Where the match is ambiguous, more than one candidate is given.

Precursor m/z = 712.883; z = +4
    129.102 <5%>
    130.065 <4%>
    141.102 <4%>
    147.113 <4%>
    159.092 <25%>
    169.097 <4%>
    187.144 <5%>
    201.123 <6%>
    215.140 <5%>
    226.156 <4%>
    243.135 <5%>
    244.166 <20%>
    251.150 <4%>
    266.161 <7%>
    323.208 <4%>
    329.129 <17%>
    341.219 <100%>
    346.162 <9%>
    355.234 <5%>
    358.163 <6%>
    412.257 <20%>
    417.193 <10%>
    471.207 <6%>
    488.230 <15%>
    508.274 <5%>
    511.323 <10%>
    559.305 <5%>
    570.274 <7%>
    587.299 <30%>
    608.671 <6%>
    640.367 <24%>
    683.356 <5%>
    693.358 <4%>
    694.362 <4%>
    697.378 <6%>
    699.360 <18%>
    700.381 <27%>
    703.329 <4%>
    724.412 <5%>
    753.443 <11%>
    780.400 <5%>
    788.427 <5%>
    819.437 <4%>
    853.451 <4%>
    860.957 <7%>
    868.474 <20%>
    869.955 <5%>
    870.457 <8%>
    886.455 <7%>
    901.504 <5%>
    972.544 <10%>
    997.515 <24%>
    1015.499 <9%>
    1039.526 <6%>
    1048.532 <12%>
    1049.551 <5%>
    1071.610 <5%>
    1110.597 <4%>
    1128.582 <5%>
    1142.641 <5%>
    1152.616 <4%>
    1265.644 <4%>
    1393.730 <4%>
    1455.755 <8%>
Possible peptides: {"C[+57.0215]K[+57.0215]AAVLWELHKPFTIEDIEVAPPK": "65%", "[+57.0215]-C[+57.0215]KAAVLWELHKPFTIEDIEVAPPK": "10%", "none of these": "25%"}
The fragments leave the site open.
Peak labels for the first candidate: 147.113 (y1), 244.166 (y2), 341.219 (y3), 412.257 (y4), 511.323 (y5), 640.367 (y6), 753.443 (y7), 868.474 (y8), 997.515 (y9), 1110.597 (y10), 1455.755 (y13), 860.957 (y15^2), 417.193 (b3), 488.230 (b4), 587.299 (b5), 700.381 (b6), 886.455 (b7), 1015.499 (b8), 1128.582 (b9), 1265.644 (b10), 1393.730 (b11), 697.378 (b11^2), 819.437 (b13^2), 869.955 (b14^2), 1048.532 (b17^2), 699.360 (b17^3), 129.102 (y1-18), 226.156 (y2-18), 323.208 (y3-18), 329.129 (b2-17), 471.207 (b4-17), 570.274 (b5-17), 683.356 (b6-17), 1039.526 (b17-18^2), 559.305 (a5), 141.102 (int(AP-28)), 169.097 (int(AP)), 187.144 (int(TI-28)), 215.140 (int(TI)), 243.135 (int(EL)), 251.150 (int(LH)), 266.161 (int(HK)), 355.234 (int(AAVL)), 358.163 (int(IED)), 703.329 (int(PFTIED)), 159.092 (imm W), 870.457 (b14^2+i)

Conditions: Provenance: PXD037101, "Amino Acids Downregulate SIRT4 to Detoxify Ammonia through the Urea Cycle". The sample originates from Mus musculus. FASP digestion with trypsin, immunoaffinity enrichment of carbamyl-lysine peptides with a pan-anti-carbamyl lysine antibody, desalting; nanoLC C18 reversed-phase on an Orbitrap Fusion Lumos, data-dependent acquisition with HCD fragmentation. Recorded for this sample: material: liver; extract: carbamyl-lysine peptide immunoenrichment. Proteins were subjected to digestion with trypsin. Data were collected with HCD fragmentation on Orbitrap Fusion Lumos.